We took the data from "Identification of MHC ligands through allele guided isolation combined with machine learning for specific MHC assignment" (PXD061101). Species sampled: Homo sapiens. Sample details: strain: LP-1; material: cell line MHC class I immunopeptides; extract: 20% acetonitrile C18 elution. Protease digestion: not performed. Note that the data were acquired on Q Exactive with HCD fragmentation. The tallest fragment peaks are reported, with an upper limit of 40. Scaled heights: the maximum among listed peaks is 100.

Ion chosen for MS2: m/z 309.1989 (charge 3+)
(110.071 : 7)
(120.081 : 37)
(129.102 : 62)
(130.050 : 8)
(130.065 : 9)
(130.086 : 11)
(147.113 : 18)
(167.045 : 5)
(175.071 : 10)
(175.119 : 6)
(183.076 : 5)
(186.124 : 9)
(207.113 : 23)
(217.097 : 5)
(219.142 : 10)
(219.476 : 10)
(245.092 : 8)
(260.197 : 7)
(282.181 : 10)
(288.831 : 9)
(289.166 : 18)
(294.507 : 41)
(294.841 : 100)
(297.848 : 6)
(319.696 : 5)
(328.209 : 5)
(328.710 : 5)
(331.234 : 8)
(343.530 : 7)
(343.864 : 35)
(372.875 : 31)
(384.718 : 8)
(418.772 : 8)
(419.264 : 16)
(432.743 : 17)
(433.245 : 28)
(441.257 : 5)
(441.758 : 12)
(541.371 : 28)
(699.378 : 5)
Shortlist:
1) AQGKPLALK (confidence 0.90)
Theoretical neutral mass: 924.5757 Da
Precursor error: -0.8 ppm
Backbone bonds with an ion: 4 of 8
Protein match: Ran GTPase-activating protein 1 (RANGAP1, P46060)
Protein positions: 175-183
Order not shown by the fragments: A1-K4, P5-L6
Fragment ions: 147.113: y1; 260.197: y2; 331.234: y3; 541.371: y5; 129.102: y1-H2O; 130.086: y1-NH3; 419.264: y8-NH3^2; 183.076: b2-NH3